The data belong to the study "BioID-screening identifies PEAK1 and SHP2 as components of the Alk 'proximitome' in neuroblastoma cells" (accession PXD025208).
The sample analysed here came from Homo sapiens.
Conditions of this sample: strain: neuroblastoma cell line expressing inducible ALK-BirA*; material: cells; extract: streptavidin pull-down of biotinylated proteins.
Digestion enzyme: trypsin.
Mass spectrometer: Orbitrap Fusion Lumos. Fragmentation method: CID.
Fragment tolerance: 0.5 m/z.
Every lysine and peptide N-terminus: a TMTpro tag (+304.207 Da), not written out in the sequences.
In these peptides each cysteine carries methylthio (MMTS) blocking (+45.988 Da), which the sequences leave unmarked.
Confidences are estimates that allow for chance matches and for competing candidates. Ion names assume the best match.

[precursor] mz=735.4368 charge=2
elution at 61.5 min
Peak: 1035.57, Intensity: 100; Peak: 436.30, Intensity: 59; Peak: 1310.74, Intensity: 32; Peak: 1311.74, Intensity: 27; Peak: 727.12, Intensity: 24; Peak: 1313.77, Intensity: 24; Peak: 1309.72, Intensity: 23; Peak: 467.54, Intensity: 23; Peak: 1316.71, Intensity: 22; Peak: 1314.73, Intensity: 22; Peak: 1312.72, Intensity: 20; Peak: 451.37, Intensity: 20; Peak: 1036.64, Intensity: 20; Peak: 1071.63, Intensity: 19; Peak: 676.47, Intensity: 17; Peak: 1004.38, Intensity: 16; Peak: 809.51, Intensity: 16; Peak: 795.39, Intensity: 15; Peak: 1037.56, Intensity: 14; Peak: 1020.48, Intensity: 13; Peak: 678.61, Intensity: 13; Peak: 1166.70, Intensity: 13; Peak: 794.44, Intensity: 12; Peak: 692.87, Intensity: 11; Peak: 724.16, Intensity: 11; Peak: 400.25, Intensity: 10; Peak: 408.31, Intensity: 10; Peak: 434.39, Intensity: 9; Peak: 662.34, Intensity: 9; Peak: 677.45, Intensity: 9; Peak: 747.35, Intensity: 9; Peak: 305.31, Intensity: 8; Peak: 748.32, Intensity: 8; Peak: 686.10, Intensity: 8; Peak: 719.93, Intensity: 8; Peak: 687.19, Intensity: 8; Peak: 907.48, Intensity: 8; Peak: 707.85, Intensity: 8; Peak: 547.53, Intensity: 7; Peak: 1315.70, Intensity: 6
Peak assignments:
  400.25 y(3)
  794.44 y(7)
  434.39 b(1)
  547.53 b(2)
  676.47 b(3)
  747.35 b(4)
  677.45 b(3) isotope
What it could be:
- ELEAPLIPQR	0.90
Mods: only the fixed ones | Molecular formula: C60[13C]7H113N15[15N]2O19 | Theoretical neutral mass: 1468.8574 Da | Explained intensity: 10% | Backbone bonds with an ion: 5 of 9 | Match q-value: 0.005 | Source protein: Adhesion G protein-coupled receptor L2 (ADGRL2, O95490) | Residues: 1322-1331 | Taxon: Homo sapiens | Neutral mass: 1468.859 Da | Residues whose order the peaks leave open: P5-I7, P8-R10